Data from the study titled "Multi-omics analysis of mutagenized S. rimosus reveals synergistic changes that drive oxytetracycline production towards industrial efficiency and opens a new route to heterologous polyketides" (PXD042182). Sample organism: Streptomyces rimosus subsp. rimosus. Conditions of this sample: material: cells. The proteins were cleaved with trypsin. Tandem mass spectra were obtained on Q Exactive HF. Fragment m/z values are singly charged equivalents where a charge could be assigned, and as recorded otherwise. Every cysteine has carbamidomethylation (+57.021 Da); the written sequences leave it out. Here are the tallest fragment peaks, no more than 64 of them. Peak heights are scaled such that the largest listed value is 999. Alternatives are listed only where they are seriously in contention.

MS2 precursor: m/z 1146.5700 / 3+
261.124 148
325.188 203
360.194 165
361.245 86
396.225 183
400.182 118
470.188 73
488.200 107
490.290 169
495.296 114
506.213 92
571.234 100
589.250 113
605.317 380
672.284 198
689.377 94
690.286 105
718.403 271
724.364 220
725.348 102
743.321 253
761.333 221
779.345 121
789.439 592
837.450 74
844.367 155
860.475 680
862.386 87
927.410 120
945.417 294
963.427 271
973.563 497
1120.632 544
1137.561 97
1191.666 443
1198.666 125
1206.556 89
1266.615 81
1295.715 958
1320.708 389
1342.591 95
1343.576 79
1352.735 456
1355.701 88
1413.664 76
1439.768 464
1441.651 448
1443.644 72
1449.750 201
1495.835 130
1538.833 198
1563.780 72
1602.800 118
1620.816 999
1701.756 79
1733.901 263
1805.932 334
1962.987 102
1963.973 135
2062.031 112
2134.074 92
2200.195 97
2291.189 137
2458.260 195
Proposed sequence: TSSTETTATTPQVAVNDIGNEEAFLAAIDETIK
Confidence in the match: 99%
Mods: none | Elemental formula: C146H237N37O58 | Calculated monoisotopic mass: 3436.6733 Da | Precursor mass error: +4.3 ppm | Share of listed intensity explained: 53% | Backbone bonds with an ion: 18 of 32 | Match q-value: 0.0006 | Source protein: S1 motif domain-containing protein (SRIMR7_31195, A0ABY3Z946) | Position in protein: 2-34 | Taxon: Streptomyces rimosus | Measured neutral mass: 3436.688 Da
Assignments: 1620.82 y15, 860.48 y8, 789.44 y7, 1120.63 y10, 973.56 y9, 1191.67 y11, 1320.71 y12, 605.32 y5, 718.40 y6, 963.43 b10-H2O, 1733.90 y16, 761.33 b8-H2O, 325.19 int. PQV, 1449.75 y13, 396.23 int. PQVA, 490.29 y4, 779.35 b8, 1602.80 y15-H2O, 400.18 int. AVND, 495.30 int. PQVAV, 589.25 b6-H2O, 2062.03 y19, 488.20 b5-H2O, 1962.99 y18, 506.21 b5, 1206.56 b12, 862.39 b9-H2O, 361.25 y3